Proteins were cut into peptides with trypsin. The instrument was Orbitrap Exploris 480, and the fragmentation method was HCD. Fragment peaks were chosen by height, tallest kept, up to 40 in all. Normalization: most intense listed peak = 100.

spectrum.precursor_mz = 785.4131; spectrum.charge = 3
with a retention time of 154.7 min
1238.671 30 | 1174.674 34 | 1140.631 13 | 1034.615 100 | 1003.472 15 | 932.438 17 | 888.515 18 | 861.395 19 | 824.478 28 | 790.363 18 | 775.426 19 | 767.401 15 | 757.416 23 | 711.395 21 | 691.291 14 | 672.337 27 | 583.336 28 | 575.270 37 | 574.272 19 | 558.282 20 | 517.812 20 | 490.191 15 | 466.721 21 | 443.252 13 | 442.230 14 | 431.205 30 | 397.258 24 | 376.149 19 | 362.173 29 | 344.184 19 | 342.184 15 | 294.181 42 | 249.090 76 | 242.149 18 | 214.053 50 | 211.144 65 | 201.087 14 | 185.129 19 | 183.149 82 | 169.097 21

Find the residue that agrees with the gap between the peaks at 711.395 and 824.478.
Gap: 113.083 | Match: leucine or isoleucine (L/I) | Residue mass: 113.084

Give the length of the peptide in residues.
It has 21 residues.

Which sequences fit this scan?
TM[Oxidation]LAEEVAAALGM[Oxidation]PLLQWHIK (prob. 99%)

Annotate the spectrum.
397.258  y3
583.336  y4
711.395  y5
824.478  y6
1034.615  y8
517.812  y8^2
1238.671  y10
249.090  b2
362.173  b3
691.291  b6
790.363  b7
861.395  b8
932.438  b9
1003.472  b10
1174.674  y10-CH4SO
242.149  VAA internal
775.426  PLLQWH internal

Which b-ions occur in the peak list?
b2, b3, b6, b7, b8, b9 and b10.

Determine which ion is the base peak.
The signal at m/z 1034.615 corresponds to y8, namely the last 8 residues (PLLQWHIK), charge 1+.